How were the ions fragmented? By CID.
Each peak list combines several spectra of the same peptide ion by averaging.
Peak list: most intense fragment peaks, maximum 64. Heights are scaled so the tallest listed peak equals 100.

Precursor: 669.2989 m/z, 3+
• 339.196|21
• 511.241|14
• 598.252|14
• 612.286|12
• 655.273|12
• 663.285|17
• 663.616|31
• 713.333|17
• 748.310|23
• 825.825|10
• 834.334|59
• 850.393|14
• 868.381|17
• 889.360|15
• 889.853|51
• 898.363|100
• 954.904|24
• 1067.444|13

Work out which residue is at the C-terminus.
K, lysine.

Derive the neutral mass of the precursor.
Using (m/z − 1.00728) × 3, the mass is 2004.875 Da.

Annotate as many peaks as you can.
{"y16 2+": 898.363, "y15 2+": 834.334, "y16-NH3 2+": 889.853, "p-NH3 3+": 663.616, "y17 2+": 954.904, "y13 2+": 748.310, "b3": 339.196, "p-H2O 3+": 663.285, "b8": 868.381, "y6": 713.333, "y16-H2O 2+": 889.360, "y7": 850.393, "y11 2+": 598.252, "b5": 511.241, "y9": 1067.444, "y12 2+": 655.273, "y5": 612.286, "y15-NH3 2+": 825.825}

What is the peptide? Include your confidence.
  PIQGDWNGAGC(cam)HTNYSTK (confidence 99%)